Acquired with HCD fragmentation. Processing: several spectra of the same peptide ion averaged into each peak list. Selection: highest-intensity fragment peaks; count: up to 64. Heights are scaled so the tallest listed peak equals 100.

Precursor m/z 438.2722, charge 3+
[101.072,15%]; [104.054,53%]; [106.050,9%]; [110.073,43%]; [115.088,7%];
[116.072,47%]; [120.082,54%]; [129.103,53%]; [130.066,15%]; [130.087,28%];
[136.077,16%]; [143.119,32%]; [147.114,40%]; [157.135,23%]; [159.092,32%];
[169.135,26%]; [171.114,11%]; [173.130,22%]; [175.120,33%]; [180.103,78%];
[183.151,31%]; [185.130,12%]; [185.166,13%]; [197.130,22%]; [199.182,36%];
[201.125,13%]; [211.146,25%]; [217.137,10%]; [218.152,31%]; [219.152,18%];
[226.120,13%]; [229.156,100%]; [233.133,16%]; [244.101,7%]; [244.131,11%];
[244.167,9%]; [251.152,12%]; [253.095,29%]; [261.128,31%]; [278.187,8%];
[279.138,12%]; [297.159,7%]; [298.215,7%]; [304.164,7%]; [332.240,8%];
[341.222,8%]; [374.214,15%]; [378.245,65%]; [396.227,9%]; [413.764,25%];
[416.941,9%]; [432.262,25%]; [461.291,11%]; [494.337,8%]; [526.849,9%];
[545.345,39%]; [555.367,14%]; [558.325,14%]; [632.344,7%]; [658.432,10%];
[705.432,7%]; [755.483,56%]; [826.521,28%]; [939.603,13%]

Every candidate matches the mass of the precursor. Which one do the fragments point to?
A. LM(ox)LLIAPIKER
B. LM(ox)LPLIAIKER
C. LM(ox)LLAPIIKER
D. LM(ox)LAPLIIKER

C: LM(ox)LLAPIIKER. Matched b and y ions: 10 for A, 8 for B, 13 for C and 9 for D.

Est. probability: 99%
Peak labels: y1 = 175.120; y2 = 304.164; y3 = 432.262; y4 = 545.345; y5 = 658.432; y6 = 755.483; y6++ = 378.245; y7 = 826.521; y7++ = 413.764; y8 = 939.603; y9++ = 526.849; b2 = 261.128; b3 = 374.214; b2-CH4SO = 197.130; b5-CH4SO = 494.337; a2 = 233.133; precursor-CH4SO+++ = 416.941; internal LLA = 298.215; M immonium = 104.054